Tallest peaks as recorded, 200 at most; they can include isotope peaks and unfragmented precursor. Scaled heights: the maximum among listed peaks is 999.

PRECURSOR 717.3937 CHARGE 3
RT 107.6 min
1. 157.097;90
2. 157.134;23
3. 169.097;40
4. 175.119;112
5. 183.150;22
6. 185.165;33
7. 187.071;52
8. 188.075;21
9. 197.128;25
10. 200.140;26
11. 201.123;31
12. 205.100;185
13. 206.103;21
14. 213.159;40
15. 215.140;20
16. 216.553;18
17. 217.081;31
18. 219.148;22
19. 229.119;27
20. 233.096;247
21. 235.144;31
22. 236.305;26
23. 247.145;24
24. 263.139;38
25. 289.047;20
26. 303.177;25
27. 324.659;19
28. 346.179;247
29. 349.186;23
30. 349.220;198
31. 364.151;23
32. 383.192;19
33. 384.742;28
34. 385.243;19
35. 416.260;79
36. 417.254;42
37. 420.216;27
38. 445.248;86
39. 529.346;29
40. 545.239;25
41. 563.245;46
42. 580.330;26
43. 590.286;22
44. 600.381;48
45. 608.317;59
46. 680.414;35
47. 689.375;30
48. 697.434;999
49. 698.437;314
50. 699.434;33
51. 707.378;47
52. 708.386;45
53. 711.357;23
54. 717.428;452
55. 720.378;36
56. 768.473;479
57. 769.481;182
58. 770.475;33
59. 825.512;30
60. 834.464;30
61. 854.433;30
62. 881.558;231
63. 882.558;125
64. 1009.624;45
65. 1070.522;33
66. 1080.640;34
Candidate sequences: {"TMLVYVFTDAQIAPALLQR": "99%"}
Mods: none
Mass error: -0.6 ppm
Cleavages seen: 15 of 18
From protein: Arginine biosynthesis bifunctional protein ArgJ (argJ, A1B590)
Protein positions: 250-268
Taxon: Paracoccus denitrificans
Specificity: one end was not made by the enzyme
Residues whose order the peaks leave open: T1-M2, F7-D9
Identified fragments:
internal-AP	169.10
y1	175.12
internal-LV-CO	185.17
internal-DA	187.07
a2	205.10
a2 M+1	206.10
internal-LV	213.16
internal-TD	217.08
internal-VF-CO	219.15
b2	233.10
internal-VY-CO	235.14
internal-VF	247.15
internal-VY	263.14
y2	303.18
b3	346.18
y6++	349.22
internal-FTD	364.15
y7++	384.74
y7++ M+1	385.24
y3	416.26
a4	417.25
b4	445.25
y4	529.35
y5	600.38
b5	608.32
y6-NH3	680.41
b6-H2O	689.38
y6	697.43
y6 M+1	698.44
y6 M+2	699.43
b6	707.38
y7	768.47
y7 M+1	769.48
y8	881.56
y8 M+1	882.56
y9	1009.62
b9	1070.52
y10	1080.64

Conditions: Organism: Paracoccus denitrificans SD1. The sample: material: cells. Enzyme used for proteolysis: trypsin. Acquired on Orbitrap Exploris 480 with HCD.